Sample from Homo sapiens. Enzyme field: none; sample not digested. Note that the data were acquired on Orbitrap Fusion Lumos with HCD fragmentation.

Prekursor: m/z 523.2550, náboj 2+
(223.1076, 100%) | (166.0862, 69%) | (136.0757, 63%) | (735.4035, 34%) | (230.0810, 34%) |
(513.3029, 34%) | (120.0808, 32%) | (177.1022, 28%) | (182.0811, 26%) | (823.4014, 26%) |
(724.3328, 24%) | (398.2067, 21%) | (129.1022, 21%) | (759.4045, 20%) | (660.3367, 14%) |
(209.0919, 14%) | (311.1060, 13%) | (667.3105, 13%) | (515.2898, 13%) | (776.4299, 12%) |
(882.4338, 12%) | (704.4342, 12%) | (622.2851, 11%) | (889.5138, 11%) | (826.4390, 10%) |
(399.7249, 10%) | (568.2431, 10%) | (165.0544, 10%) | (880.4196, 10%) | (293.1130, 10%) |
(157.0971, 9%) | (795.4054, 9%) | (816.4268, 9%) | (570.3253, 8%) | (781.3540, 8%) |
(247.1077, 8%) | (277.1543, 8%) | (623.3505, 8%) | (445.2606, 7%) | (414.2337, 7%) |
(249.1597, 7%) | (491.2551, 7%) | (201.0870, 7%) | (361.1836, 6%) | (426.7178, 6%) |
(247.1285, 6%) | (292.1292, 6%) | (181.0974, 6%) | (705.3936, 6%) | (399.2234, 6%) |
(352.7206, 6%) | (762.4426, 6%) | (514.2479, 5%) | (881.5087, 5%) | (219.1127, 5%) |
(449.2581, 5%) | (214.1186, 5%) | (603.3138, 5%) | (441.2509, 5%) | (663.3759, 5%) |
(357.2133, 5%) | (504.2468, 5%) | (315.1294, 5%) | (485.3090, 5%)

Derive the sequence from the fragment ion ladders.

The precursor at m/z 523.2550, charge 2+, has a neutral mass of 1044.495 Da.

Here is the y series, read from the C-terminus and starting from water plus a proton (19.018):
y1 166.0862: +147.0684 = F
y2 223.1076: +57.0214 = G
y? 735.4035: +512.2959 = a gap of unknown composition
y? 882.4338: +147.0303 = M(+15.99)
The whole peptide (MH+) lies 163.07 above the last y ion, matching Y

b series, N-terminal end first, starting from the mass of a proton (1.007):
b2 311.1060: +310.0987 = maybe M(+15.99) + Y; order not shown
b4 568.2431: +257.1371 = maybe E + K, or R + T; order not shown
b5 667.3105: +99.0674 = V
b6 724.3328: +57.0223 = G
b7 823.4014: +99.0686 = V
b8 880.4196: +57.0182 = G
Between the last b ion and the whole peptide (MH+ - H2O): 147.07 = F

Together the steps give YM(ox){257.1371}VGVGF, with each open stretch written as its mass.

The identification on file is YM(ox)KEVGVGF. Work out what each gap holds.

257.1371 Da is KE, whose residues add up to 257.138.
Calculated mass 1044.495 Da; observed 1044.495 Da.

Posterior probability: 99%
Fragment matches:
immonium F	120.08
internal-VG-CO	129.10
immonium Y	136.08
internal-VG	157.10
y1	166.09
internal-GVG	214.12
y2	223.11
b2-CH4SO	247.11
b2	311.11
internal-KEV	357.21
y4-H2O	361.18
internal-KEVG	414.23
precursor-CH4SO²⁺	491.26
b4-CH4SO	504.25
precursor-H2O²⁺	514.25
b4	568.24
b5-CH4SO	603.31
b6-CH4SO	660.34
b5	667.31
b6	724.33
y7	735.40
b7-CH4SO	759.40
a7	795.41
b8-CH4SO	816.43
b7	823.40
b8	880.42
y8	882.43